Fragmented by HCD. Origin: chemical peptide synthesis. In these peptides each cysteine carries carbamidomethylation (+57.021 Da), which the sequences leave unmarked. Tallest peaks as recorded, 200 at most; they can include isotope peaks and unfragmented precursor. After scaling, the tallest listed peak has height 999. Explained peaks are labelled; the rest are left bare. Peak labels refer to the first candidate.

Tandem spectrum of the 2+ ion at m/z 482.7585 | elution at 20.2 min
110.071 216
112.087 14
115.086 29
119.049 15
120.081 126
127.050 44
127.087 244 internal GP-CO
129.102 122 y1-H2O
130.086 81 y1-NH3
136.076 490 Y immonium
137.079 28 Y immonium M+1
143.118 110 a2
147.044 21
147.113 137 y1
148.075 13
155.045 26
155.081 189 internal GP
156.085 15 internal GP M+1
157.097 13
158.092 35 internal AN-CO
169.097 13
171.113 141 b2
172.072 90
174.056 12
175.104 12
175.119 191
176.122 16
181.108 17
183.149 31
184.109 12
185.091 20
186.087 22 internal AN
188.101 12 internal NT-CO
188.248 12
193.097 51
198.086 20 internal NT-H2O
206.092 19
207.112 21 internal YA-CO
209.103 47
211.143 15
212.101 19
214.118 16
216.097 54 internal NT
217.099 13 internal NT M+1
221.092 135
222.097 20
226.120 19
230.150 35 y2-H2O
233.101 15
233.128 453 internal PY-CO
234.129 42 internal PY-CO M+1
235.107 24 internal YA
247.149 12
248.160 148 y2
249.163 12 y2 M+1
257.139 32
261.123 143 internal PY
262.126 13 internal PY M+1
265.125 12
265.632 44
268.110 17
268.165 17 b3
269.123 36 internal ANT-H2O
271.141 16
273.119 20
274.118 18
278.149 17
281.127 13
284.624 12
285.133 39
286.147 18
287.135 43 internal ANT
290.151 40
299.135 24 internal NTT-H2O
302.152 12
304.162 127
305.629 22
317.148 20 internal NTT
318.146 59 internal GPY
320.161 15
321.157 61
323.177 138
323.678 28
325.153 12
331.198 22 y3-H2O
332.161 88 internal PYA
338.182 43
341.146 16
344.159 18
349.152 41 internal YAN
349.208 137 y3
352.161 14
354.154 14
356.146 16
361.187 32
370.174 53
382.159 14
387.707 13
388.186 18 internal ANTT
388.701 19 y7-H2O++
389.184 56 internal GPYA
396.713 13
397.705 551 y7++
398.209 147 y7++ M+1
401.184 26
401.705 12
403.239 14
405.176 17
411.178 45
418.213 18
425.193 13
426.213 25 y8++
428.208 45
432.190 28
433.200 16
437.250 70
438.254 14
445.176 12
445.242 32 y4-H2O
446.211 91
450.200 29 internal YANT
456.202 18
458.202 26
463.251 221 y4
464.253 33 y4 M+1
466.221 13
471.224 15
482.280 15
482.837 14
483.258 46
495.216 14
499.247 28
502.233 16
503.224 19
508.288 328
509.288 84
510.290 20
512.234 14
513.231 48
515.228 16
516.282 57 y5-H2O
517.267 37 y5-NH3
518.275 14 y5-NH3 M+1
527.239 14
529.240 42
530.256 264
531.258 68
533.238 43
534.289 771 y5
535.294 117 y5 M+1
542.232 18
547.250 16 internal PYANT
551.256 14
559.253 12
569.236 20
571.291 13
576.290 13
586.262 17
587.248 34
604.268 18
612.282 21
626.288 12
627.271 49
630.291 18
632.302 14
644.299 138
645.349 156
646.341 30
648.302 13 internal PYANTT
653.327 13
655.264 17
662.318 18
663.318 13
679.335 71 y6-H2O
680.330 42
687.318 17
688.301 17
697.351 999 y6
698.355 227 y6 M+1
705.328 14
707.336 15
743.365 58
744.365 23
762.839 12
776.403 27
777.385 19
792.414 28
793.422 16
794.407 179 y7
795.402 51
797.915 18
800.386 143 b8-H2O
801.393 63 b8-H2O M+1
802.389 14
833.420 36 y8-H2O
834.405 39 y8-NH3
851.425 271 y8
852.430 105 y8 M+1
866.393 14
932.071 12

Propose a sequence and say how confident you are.
LGPYANTTK
Confidence: 99%
Other contenders: none close
Likely also present: GNFHAVYR, charge 2, m/z 482.24; its peaks: 172.072 (b2), 175.119 (y1), 338.182 (y2), 437.250 (y3), 456.202 (b4), 508.288 (y4), 527.239 (b5), 645.349 (y5), 792.414 (y6)